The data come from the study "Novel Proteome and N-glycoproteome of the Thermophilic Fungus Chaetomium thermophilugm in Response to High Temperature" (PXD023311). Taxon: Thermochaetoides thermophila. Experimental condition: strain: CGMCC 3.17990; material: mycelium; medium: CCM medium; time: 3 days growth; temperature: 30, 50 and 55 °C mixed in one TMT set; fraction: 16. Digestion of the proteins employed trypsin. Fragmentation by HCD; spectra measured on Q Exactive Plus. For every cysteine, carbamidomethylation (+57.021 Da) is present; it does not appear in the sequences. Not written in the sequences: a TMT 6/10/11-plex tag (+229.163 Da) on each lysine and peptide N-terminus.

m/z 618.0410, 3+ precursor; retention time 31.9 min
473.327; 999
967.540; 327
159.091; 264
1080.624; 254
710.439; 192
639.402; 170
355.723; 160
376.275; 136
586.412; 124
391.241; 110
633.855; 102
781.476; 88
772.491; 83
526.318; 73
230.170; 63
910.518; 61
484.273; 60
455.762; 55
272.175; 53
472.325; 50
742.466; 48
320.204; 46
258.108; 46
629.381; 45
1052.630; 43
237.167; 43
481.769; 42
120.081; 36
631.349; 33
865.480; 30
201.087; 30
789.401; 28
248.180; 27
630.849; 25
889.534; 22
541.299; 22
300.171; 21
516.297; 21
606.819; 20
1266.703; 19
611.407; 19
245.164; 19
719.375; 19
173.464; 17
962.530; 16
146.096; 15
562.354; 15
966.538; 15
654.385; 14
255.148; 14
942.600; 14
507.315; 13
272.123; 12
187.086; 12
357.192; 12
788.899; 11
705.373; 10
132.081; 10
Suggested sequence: AGPALAAEGLWIPK
Estimated probability: 99%
Chemical formula: C82[13C]8H144N18[15N]2O21
Bond coverage: 10 of 13
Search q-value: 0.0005
Protein: Trehalose-6-phosphate synthase-like protein (CTHT_0049680, G0SBC0)
Position in protein: 225-238
Taxon: Chaetomium thermophilum
Precursor neutral mass: 1851.101 Da
Residues the ladder does not order: A1-A4
Peak labels: y2+ 473.327, b9+ 967.540, Imm-W 159.091, b10+ 1080.624, b6+ 710.439, b5+ 639.402, y1+ 376.275, y3+ 586.412, b7+ 781.476, y4+ 772.491, b4+ 526.318, cleaved tag 230.170, b8+ 910.518, int(LW-CO) 272.175, int(AEG) 258.108, a10+ 1052.630, y2++ 237.167, int(AE) 201.087, int(LW) 300.171, b11+ 1266.703, a5+ 611.407, y6+ 942.600, int(AAE) 272.123, int(GLW) 357.192